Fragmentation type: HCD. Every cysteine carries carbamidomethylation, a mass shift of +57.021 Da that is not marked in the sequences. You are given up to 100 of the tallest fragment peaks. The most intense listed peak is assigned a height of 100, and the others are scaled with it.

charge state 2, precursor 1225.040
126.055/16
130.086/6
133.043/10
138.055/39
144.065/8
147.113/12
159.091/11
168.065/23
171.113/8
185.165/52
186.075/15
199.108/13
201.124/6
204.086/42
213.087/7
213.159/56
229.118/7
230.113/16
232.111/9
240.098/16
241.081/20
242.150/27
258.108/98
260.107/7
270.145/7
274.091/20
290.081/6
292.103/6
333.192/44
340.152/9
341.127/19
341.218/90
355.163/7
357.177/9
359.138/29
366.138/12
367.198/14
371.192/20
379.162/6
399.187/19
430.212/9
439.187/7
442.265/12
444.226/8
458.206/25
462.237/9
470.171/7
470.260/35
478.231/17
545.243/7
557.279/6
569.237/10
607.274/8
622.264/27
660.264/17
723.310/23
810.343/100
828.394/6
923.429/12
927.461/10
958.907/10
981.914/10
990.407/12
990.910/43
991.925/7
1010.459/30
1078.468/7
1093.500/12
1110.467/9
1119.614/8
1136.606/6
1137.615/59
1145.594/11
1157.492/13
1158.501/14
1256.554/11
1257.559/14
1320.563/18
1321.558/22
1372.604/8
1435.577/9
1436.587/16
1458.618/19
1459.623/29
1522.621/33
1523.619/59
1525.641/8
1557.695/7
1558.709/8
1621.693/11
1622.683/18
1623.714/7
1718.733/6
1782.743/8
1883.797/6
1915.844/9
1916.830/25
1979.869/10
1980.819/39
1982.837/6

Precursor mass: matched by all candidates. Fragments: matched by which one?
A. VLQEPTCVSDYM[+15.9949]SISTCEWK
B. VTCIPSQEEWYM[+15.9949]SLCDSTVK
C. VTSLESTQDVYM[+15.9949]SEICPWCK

A
A count of matched b and y ions gives 19 for A, 2 for B and 2 for C.

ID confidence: confident, 99%
Matched peaks:
130.086	y_1-NH3
133.043	immonium C(cam)
147.113	y_1
159.091	immonium W
185.165	a_2
213.159	b_2
333.192	y_2
341.127	PTC-H2O internal
341.218	b_3
355.163	QEP internal
359.138	PTC internal
371.192	LQE internal
442.265	a_4
444.226	y_3-H2O
458.206	PTCV internal
462.237	y_3
470.260	b_4
622.264	y_4
660.264	PTCVSD internal
723.310	y_5
810.343	y_6
828.394	b_7
923.429	y_7
927.461	b_8
990.407	y_16^2
1010.459	y_8
1093.500	y_9-CH4SO
1157.492	y_9
1158.501	y_9 isotope
1256.554	y_10-CH4SO
1257.559	y_10-CH4SO isotope
1320.563	y_10
1321.558	y_10 isotope
1435.577	y_11
1458.618	y_12-CH4SO
1459.623	y_12-CH4SO isotope
1522.621	y_12
1523.619	y_12 isotope
1557.695	y_13-CH4SO
1558.709	y_13-CH4SO isotope
1621.693	y_13
1622.683	b_14-NH3